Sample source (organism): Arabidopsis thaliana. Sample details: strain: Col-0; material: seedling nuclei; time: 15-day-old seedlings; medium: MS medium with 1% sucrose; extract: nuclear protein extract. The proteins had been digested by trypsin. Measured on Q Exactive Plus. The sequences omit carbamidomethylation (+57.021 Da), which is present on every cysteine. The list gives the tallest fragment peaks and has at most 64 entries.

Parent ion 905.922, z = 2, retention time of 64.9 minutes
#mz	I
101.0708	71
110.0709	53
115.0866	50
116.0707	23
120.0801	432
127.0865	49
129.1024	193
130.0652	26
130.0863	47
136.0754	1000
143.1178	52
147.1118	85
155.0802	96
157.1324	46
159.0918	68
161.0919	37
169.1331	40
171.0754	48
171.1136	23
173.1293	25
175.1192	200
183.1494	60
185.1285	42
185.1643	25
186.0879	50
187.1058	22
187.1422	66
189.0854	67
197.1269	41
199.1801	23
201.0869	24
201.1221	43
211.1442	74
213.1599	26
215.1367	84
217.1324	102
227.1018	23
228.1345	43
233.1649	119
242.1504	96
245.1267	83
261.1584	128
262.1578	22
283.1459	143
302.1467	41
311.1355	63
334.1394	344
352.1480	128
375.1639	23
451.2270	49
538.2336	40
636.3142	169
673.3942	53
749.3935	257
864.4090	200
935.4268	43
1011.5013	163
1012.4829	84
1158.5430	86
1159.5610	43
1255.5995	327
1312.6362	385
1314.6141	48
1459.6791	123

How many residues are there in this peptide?
Residues: 15.

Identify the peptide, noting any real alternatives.
STYFGPFFDLGQFER
Posterior probability: 99%
Next best: n/a

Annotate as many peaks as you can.
136.0754 is Imm-Y, 120.0801 is Imm-F, 1312.6362 is y11, 334.1394 is b3-H2O, 1255.5995 is y10, 749.3935 is y6, 864.4090 is y7, 175.1192 is y1, 636.3142 is y5, 1011.5013 is y8, 352.1480 is b3, 1459.6791 is y12, 217.1324 is internal-PF-CO, 155.0802 is internal-GP, 1158.5430 is y9, 245.1267 is internal-PF, 101.0708 is Imm-Q, 189.0854 is b2, 311.1355 is internal-YF, 143.1178 is internal-LG-CO, 186.0879 is internal-GQ, 451.2270 is y3, 127.0865 is internal-GP-CO, 171.0754 is b2-H2O, 302.1467 is internal-FGP, 538.2336 is b5-H2O, 161.0919 is a2, 171.1136 is internal-LG